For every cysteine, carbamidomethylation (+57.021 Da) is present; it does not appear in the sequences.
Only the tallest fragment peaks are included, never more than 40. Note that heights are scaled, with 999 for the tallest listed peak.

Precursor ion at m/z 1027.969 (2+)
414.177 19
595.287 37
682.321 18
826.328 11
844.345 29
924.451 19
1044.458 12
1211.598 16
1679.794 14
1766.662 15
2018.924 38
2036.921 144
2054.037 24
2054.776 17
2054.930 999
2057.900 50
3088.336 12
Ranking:
#1 EHFEDSVTVSELSPGMYK: 90%
Modifications: none
Chemical formula: C90H135N21O32S
Calculated monoisotopic mass: 2053.9303 Da
Backbone bonds with an ion: 6 of 17
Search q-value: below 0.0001
Neutral mass: 2053.923 Da
Order not shown by the fragments: E1-F3, E4-V7, T8-V9, E11-L12, P14-K18
Identified fragments: b3 (414.18) | y5 (595.29) | y6 (682.32) | b7-H2O (826.33) | b7 (844.35) | y8 (924.45) | b9 (1044.46) | y11 (1211.60) | parent (2054.93)

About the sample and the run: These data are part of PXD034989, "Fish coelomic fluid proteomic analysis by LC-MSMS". Digested with trypsin. Measurements were performed with timsTOF Pro as the instrument.